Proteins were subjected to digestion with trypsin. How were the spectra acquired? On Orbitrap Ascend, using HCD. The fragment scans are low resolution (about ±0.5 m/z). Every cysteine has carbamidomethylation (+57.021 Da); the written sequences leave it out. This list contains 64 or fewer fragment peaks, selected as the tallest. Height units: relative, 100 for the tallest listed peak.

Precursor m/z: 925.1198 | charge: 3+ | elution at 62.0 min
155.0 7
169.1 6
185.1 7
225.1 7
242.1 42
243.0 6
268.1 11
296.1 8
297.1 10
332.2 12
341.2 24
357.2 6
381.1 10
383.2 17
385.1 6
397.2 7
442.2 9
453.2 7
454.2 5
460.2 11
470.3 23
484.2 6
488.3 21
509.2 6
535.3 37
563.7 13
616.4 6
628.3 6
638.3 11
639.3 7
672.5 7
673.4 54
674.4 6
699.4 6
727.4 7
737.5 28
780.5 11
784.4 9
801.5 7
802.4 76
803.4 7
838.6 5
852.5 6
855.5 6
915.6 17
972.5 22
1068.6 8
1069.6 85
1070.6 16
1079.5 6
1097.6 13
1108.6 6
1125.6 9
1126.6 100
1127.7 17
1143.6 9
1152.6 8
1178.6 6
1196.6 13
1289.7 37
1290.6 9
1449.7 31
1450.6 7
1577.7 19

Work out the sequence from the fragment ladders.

The precursor m/z of 925.1198 at charge 3+ translates to a neutral mass of 2772.338 Da.

y series, C-terminal residue first, counted from water plus a proton (19.018):
y(n) 185.1: +166.1 = a stretch of undetermined residues
y(n) 332.2: +147.1 = F
y(n) 488.3: +156.1 = a gap (could be R, or G + V, in either order)
y(n) 616.4: +128.1 = K/Q
y(n) 673.4: +57.0 = G
y(n) 802.4: +129.0 = E
y(n) 915.6: +113.2 = L/I
y(n) 972.5: +56.9 = G
y(n) 1069.6: +97.1 = P
y(n) 1126.6: +57.0 = G
y(n) 1289.7: +163.1 = Y
y(n) 1449.7: +160.0 = C(+57.02)
y(n) 1577.7: +128.0 = K/Q
From the final y ion to the full peptide (MH+): 1195.6 = a stretch of undetermined residues

The b series is read from the N-terminus and starts from a proton (1.007):
b2 242.1: +241.1 = a gap (could be K/Q + L/I, in either order)
b3 341.2: +99.1 = V
b4 470.3: +129.1 = E
b6 638.3: +168.0 = a gap (could be A + P, in either order)
b7 737.5: +99.2 = V
b8 852.5: +115.0 = D
b(n) 1097.6: +245.1 = a gap (could be M + N, in either order)
b(n) 1196.6: +99.0 = V

From these steps alone: [241.1]VE[168.0]VD[245.1]V(K/Q)CYGPGLEG(K/Q)[156.1]F[166.1]. Any L could be I.

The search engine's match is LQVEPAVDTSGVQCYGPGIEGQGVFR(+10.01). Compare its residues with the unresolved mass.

- LQ: calculated 241.143, observed 241.1
- PA: calculated 168.090, observed 168.0
- TSG: calculated 245.101, observed 245.1
- GV: calculated 156.090, observed 156.1
- R(+10.01): calculated 166.109, observed 166.1
Total: 2772.342 Da calculated, 2772.338 Da from the precursor.

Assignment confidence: near certain, 99%
Identified fragments:
185.1: y1
225.1: b2-NH3
242.1: b2
332.2: y2
341.2: b3
453.2: b4-NH3
470.3: b4
488.3: y4
535.3: y10 2+
563.7: y11 2+
616.4: y5
638.3: b6
673.4: y6
674.4: y6 iso1
737.5: b7
780.5: y14-H2O 2+
784.4: y7-H2O
802.4: y7
803.4: y7 iso1
852.5: b8
915.6: y8
972.5: y9
1068.6: y20 2+
1069.6: y10
1070.6: y10 iso1
1097.6: b11
1108.6: y11-H2O
1126.6: y11
1127.7: y11 iso1
1143.6: b22 2+ or y22-H2O 2+
1152.6: y22 2+
1178.6: b12-H2O
1196.6: b12
1289.7: y12
1290.6: y12 iso1
1449.7: y13
1450.6: y13 iso1
1577.7: y14